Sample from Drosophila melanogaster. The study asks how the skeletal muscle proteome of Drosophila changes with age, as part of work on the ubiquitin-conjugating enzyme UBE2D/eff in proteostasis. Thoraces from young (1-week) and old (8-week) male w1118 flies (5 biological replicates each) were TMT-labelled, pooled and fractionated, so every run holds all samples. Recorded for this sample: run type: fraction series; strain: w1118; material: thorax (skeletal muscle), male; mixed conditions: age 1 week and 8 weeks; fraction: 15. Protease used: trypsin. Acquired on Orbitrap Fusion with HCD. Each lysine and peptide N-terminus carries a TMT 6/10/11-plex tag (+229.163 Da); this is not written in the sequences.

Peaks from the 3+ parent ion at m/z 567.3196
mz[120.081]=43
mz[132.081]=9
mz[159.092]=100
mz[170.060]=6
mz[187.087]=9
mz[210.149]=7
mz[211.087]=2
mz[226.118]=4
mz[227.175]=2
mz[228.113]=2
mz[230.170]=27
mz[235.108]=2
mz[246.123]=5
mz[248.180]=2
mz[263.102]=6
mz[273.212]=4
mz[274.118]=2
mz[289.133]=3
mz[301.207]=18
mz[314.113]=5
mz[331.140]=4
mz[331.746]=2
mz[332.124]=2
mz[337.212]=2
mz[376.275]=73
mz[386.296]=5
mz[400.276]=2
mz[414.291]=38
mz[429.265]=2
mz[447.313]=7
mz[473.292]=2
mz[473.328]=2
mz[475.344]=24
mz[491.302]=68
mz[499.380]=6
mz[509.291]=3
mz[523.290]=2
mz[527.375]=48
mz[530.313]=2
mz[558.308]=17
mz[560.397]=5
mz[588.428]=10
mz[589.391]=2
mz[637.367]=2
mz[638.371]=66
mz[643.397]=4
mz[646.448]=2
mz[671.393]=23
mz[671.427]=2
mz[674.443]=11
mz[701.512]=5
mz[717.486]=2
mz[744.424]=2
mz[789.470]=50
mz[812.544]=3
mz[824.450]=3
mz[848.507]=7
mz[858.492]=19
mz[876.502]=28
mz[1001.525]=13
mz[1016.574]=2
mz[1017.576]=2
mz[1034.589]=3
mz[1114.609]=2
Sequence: ALIFDSWFDK, almost certain
Modified residues: only the fixed ones
Calculated mass: 1698.9387 Da
Mass error: -1.0 ppm
Matched intensity: 76%
Cleavages seen: 9 of 9
Precursor neutral mass: 1698.937 Da
Annotation:
120.08	immonium F
159.09	immonium W
227.18	int LI
230.17	whole tag
235.11	int FD-CO
246.12	int SW-CO
263.10	int FD
273.21	a1
274.12	int SW
301.21	b1
376.28	y1
386.30	a2
414.29	b2
473.29	y2-H2O
491.30	y2
499.38	a3
527.38	b3
638.37	y3
646.45	a4
674.44	b4
789.47	b5
824.45	y4
848.51	a6
858.49	b6-H2O
876.50	b6